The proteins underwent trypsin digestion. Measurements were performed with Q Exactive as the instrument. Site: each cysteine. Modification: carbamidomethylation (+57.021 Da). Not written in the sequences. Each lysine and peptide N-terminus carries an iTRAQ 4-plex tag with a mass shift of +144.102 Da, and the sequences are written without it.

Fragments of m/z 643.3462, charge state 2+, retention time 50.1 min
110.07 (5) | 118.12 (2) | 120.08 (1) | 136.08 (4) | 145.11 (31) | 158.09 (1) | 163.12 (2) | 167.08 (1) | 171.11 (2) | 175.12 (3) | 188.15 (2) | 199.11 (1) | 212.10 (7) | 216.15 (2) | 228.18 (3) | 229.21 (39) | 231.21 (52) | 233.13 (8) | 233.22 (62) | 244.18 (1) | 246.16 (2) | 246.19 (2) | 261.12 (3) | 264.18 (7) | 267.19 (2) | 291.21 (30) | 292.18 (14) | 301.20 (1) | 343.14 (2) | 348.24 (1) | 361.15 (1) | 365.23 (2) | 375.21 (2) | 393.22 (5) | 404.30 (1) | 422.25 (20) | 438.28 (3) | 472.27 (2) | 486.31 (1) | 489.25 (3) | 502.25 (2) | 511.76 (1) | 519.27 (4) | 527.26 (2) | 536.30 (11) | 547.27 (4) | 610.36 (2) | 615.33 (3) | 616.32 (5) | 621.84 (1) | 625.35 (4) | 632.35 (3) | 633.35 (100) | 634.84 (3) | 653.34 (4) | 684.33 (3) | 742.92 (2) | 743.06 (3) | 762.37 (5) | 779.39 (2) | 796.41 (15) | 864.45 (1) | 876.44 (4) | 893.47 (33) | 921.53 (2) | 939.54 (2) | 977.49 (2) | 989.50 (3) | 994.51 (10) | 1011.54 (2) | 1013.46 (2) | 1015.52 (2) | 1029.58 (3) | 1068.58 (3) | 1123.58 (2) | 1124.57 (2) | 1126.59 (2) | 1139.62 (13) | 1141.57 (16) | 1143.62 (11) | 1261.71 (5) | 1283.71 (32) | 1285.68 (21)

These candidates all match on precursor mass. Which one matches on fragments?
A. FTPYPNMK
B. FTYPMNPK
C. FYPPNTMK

(A)

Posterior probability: 99%
Peak annotations:
633.35 y4
893.47 y6
145.11 cleaved tag
291.21 y1
1285.68 parent
422.25 y2
796.41 y5
292.18 b1
536.30 y3
994.51 y7
233.13 internal PY-28
212.10 internal PN
264.18 a1
393.22 b2
616.32 y4-17
136.08 imm(Y)
876.44 y6-17
653.34 b4
625.35 a4
519.27 y3-17
261.12 internal PY
489.25 y7-17^2
343.14 internal PNM
365.23 a2
472.27 b3-18
375.21 b2-18
779.39 y5-17
171.11 internal TP-28
977.49 y7-17
120.08 imm(F)
199.11 internal TP